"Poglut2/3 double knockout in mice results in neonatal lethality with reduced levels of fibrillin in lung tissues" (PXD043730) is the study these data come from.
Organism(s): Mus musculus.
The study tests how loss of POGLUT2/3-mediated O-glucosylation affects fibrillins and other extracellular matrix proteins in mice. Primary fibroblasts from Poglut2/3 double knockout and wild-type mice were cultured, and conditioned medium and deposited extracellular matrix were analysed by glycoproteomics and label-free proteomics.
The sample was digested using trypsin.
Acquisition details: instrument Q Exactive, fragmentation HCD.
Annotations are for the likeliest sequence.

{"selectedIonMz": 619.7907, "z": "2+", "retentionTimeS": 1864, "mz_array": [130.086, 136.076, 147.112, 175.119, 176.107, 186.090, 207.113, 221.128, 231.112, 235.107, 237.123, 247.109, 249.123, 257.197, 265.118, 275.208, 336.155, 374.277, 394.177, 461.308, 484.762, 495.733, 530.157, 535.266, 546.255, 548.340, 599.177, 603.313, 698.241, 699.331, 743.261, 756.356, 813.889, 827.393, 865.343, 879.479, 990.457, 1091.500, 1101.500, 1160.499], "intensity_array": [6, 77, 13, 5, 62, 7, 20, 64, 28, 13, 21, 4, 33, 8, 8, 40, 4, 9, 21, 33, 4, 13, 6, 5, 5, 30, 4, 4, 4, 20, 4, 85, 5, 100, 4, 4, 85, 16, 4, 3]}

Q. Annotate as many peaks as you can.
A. 147.11 (y1 +K); 275.21 (y2 +K); 374.28 (y3 +V); 461.31 (y4 +S); 548.34 (y5 +S); 699.33 (y6 +C(triox)); 756.36 (y7 +G); 827.39 (y8 +A); 990.46 (y9 +Y); 495.73 (y9(2+)); 1091.50 (y10 +T); 546.26 (y10(2+)); 249.12 (b2 +FT); 130.09 (y1-17); 257.20 (y2-18); 231.11 (b2-18); 394.18 (b3-18); 221.13 (a2); 207.11 (int(YA-28)); 235.11 (int(YA)); 237.12 (int(TY-28)); 247.11 (int(TY-18)); 265.12 (int(TY)); 336.16 (int(TYA)); 136.08 (immonium Y)

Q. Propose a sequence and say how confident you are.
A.
1. FTYAGC(triox)SSVKK | strong